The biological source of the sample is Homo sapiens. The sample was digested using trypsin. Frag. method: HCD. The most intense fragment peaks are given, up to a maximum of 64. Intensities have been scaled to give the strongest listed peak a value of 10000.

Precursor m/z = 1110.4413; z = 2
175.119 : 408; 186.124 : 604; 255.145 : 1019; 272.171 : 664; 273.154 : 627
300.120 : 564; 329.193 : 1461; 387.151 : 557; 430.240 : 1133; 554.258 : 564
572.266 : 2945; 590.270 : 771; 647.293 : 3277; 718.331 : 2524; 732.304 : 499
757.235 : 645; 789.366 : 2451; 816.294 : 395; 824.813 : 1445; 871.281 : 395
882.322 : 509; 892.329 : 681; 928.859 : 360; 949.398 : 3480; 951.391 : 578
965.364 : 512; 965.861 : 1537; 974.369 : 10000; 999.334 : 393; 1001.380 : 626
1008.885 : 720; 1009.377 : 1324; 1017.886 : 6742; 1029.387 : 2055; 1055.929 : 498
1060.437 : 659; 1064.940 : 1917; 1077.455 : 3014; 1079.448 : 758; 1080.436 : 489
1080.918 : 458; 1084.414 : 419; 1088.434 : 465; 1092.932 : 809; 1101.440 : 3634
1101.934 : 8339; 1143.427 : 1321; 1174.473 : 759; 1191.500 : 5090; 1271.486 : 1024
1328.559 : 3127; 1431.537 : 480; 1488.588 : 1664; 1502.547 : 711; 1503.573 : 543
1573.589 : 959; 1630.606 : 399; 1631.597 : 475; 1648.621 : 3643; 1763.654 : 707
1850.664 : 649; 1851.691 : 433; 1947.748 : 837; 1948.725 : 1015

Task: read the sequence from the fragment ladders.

The precursor is at m/z 1110.4413, its charge is 2+, and its neutral mass is 2218.868 Da.

y series, reading in from the C-terminus, initial value water plus a proton (19.018):
y1 175.119: +156.101 = R
y2 272.171: +97.052 = P
y3 329.193: +57.022 = G
y4 430.240: +101.047 = T
y5 590.270: +160.030 = C(+57.02)
y6 647.293: +57.023 = G
y7 718.331: +71.038 = A
y8 789.366: +71.035 = A
y9 949.398: +160.032 = C(+57.02)
y10 1077.455: +128.057 = Q
y11 1191.500: +114.045 = N
y12 1328.559: +137.059 = H
y13 1488.588: +160.029 = C(+57.02)
y14 1648.621: +160.033 = C(+57.02)
y15 1763.654: +115.033 = D
From the last y ion to the whole peptide (MH+): 456.22 = a gap, not read here

With a proton (1.007) as the starting point, the b ladder from the N-terminus reads:
b2 186.124: +185.117 = maybe G + K; order not shown
b3 273.154: +87.030 = S
b ion 572.266: +299.112 = a gap, not read here
b ion 732.304: +160.038 = C(+57.02)
b ion 892.329: +160.025 = C(+57.02)
b ion 1029.387: +137.058 = H
b ion 1143.427: +114.040 = N
b ion 1271.486: +128.059 = Q
b ion 1502.547: +231.061 = maybe A + C(+57.02); order not shown
b ion 1573.589: +71.042 = A
b ion 1630.606: +57.017 = G
b ion 1948.725: +318.119 = a gap, not read here
From the last b ion to the whole peptide (MH+ - H2O): 253.14 = maybe P + R; order not shown

b 273.154 plus y 1763.654 differs from the neutral mass plus two protons by 184.07 = maybe P + S; order not shown

So far the sequence reads {185.117}S{184.07}DC[Carbamidomethyl]C[Carbamidomethyl]HNQC[Carbamidomethyl]AAGC[Carbamidomethyl]TGPR, with masses in place of the unread parts.

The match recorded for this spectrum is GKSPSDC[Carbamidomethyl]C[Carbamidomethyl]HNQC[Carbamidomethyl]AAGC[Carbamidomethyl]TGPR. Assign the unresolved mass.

GK weighs 185.116, for the gap of 185.117.
PS weighs 184.085, for the gap of 184.07.
The whole peptide comes to 2218.872 Da, against 2218.868 measured.

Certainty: 99%
Fragment ions: y1+ = 175.12; b2+ = 186.12; b3-H2O+ = 255.15; y2+ = 272.17; b3+ = 273.15; int PSD = 300.12; y3+ = 329.19; int SPSD = 387.15; y4+ = 430.24; b6-H2O+ = 554.26; b6+ = 572.27; y5+ = 590.27; y6+ = 647.29; y7+ = 718.33; b7+ = 732.30; int PSDC[Carbamidomethyl]C[Carbamidomethyl]H = 757.24; y8+ = 789.37; y14-NH3++ = 816.29; y14++ = 824.81; y15++ = 882.32; b8+ = 892.33; y9+ = 949.40; y17-H2O++ = 965.36; b18-H2O++ = 965.86; y17++ = 974.37; y18-H2O++ = 1008.89; y18-NH3++ = 1009.38; y18++ = 1017.89; b9+ = 1029.39; y10-NH3+ = 1060.44; y10+ = 1077.46; prec-H2O++ = 1101.44; prec-NH3++ = 1101.93; b10+ = 1143.43; y11-NH3+ = 1174.47; y11+ = 1191.50; b11+ = 1271.49; y12+ = 1328.56; y13+ = 1488.59; b13+ = 1502.55; b14+ = 1573.59; b15+ = 1630.61; y14-NH3+ = 1631.60; y14+ = 1648.62; y15+ = 1763.65; y16+ = 1850.66; b18+ = 1948.73